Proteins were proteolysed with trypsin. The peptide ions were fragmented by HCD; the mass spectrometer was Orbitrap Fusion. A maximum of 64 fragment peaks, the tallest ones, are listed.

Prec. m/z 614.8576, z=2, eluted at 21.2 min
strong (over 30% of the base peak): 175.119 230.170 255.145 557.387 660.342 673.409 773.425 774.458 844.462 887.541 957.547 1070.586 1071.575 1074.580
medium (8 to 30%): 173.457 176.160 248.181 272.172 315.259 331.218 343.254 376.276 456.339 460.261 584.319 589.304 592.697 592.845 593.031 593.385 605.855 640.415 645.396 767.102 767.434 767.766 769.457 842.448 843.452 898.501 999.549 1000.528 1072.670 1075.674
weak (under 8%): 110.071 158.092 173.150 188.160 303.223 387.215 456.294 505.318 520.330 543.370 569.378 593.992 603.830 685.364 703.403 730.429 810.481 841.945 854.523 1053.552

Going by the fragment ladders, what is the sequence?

A neutral mass of 1227.701 Da follows from the precursor at m/z 614.8576 with charge 2+.

The y-ion series, read from the C-terminus, with a start of 19.018 (water plus a proton):
y1 175.119: +156.101 = R
y2 272.172: +97.053 = P
y4 456.294: +184.122 = tentatively A + L/I, order unknown
y5 569.378: +113.084 = L/I
y6 640.415: +71.037 = A
y7 769.457: +129.042 = E
y8 898.501: +129.044 = E
Gap from the last y ion to MH+: 330.21 = T with the terminal +229.16

b series (read from the N-terminus; start 1.007, a proton):
b1 331.218: +330.211 = T with the terminal +229.16
b2 460.261: +129.043 = E
b3 589.304: +129.043 = E
b4 660.342: +71.038 = A
b5 773.425: +113.083 = L/I
b6 844.462: +71.037 = A
b7 957.547: +113.085 = L/I
Beyond the last b ion, up to the whole peptide (MH+, less water): 253.15 = tentatively P + R, order unknown

The matched sequence, (tmt)-TEEALALPR, has a theoretical mass of 1227.703 Da. The mass differences alone cannot distinguish L from I.

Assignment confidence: 99%
What each peak is:
  158.092 y1-NH3+
  175.119 y1+
  230.170 intact tag
  255.145 y2-NH3+
  272.172 y2+
  303.223 a1+
  331.218 b1+
  456.294 y4+
  460.261 b2+
  569.378 y5+
  589.304 b3+
  605.855 precursor-H2O++
  640.415 y6+
  660.342 b4+
  769.457 y7+
  773.425 b5+
  844.462 b6+
  898.501 y8+
  957.547 b7+